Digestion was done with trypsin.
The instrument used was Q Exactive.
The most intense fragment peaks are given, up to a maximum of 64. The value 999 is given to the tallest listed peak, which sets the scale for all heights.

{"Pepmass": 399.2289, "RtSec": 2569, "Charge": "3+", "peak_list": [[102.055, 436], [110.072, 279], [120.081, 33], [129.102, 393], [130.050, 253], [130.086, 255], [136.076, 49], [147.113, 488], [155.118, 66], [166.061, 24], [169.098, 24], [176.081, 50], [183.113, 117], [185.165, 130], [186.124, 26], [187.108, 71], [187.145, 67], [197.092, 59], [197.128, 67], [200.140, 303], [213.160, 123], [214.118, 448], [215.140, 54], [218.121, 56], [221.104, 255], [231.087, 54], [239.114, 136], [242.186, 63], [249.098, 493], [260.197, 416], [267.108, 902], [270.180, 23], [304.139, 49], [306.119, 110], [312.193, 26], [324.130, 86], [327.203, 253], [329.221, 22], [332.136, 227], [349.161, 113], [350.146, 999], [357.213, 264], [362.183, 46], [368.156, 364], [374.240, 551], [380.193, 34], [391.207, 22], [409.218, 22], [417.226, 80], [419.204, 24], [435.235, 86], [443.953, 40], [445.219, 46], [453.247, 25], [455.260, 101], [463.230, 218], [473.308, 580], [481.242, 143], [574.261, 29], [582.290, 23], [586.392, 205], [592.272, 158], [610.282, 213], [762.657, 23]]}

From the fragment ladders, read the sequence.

For precursor m/z 399.2289 and charge 3+: neutral mass 1194.665 Da.

Start at 19.018 (water plus a proton) and follow the y series from the C-terminus:
y1 147.113: +128.095 = K
y2 260.197: +113.084 = L/I
y3 374.240: +114.043 = N
y4 473.308: +99.068 = V
y5 586.392: +113.084 = L/I
Between the last y ion and the whole peptide (MH+): 609.28 = a stretch of undetermined residues

b ladder, starting at 1.007 for a proton, read from the N-terminus:
b2 267.108: +266.101 = a gap (could be E + H, in either order)
b3 368.156: +101.048 = T
b4 481.242: +113.086 = L/I
b5 610.282: +129.040 = E

Sequence with mass gaps: (266.101 Da)TLELVNLK. Read L as L or I.

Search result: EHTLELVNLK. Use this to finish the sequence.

266.101 Da is EH, whose residues add up to 266.102.
Calculated mass 1194.661 Da; observed 1194.665 Da.

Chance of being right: 99%
Peak assignments: 147.11 = y1 | 260.20 = y2 | 374.24 = y3 | 473.31 = y4 | 586.39 = y5 | 267.11 = b2 | 368.16 = b3 | 481.24 = b4 | 610.28 = b5 | 362.18 = b6²⁺ | 129.10 = y1-H2O | 130.09 = y1-NH3 | 242.19 = y2-H2O | 357.21 = y3-NH3 | 249.10 = b2-H2O | 350.15 = b3-H2O | 463.23 = b4-H2O | 592.27 = b5-H2O | 102.06 = a1 | 239.11 = a2 | 453.25 = a4 | 582.29 = a5 | 185.17 = internal-LV-CO | 186.12 = internal-VN-CO | 187.15 = internal-TL-CO | 197.13 = internal-TL-H2O | 213.16 = internal-LV | 214.12 = internal-VN | 215.14 = internal-TL | 327.20 = internal-LVN | 110.07 = immonium H